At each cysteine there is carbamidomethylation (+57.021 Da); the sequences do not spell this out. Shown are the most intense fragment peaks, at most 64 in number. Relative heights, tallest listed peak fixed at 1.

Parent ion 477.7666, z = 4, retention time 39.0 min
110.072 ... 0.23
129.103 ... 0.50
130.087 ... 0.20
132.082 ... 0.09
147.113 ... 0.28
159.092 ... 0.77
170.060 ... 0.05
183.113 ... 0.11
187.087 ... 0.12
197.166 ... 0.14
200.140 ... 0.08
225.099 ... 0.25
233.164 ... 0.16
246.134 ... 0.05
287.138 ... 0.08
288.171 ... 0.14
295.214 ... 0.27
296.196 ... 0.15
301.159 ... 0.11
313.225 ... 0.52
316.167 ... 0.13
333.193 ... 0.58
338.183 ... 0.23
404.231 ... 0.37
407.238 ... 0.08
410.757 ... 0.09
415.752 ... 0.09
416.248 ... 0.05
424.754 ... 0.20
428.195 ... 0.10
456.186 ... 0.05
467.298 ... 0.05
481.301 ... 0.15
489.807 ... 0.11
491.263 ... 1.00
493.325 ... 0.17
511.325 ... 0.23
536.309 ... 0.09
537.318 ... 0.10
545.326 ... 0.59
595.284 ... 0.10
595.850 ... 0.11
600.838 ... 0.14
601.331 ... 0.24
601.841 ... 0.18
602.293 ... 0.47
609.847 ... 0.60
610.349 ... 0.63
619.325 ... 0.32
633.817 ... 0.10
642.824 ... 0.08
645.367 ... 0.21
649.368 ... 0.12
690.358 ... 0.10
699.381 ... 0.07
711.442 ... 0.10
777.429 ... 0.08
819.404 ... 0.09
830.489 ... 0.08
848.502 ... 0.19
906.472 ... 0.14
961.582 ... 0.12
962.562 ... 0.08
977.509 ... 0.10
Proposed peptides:
* KALPTLSHIQEAQSAWK - 99%
Chemical formula: C86H138N24O25 | Monoisotopic mass: 1907.0265 Da | Precursor mass error: +5.7 ppm | Cleavages seen: 14 of 16 | From protein: Probable splicing factor YJU2B (YJU2B, P13994) | Protein positions: 161-177 | Neutral mass: 1907.037 Da
Matched peaks: 110.072 = imm. H; 129.103 = y1-H2O; 130.087 = y1-NH3; 147.113 = y1; 159.092 = imm. W; 183.113 = b2-NH3; 200.140 = b2; 225.099 = internal-SH; 246.134 = y4++; 287.138 = internal-AQS; 295.214 = b3-H2O; 296.196 = b3-NH3; 301.159 = y5-H2O++; 313.225 = b3; 316.167 = y2-NH3; 333.193 = y2; 338.183 = internal-LSH; 404.231 = y3; 415.752 = b8-H2O++; 424.754 = b8++; 481.301 = b9++; 491.263 = y4; 511.325 = b5; 545.326 = b10++; 600.838 = b11-H2O++; 601.331 = b11-NH3++; 602.293 = y5-NH3; 609.847 = b11++; 610.349 = b11++ M+1; 619.325 = y5; 633.817 = y11-H2O++; 642.824 = y11++; 645.367 = b12++; 649.368 = internal-PTLSHI; 690.358 = y6; 711.442 = b7; 819.404 = y7; 830.489 = b8-H2O; 848.502 = b8; 961.582 = b9

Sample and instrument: Sample species: Homo sapiens. Cleaved with trypsin. Peptide fragmentation: HCD.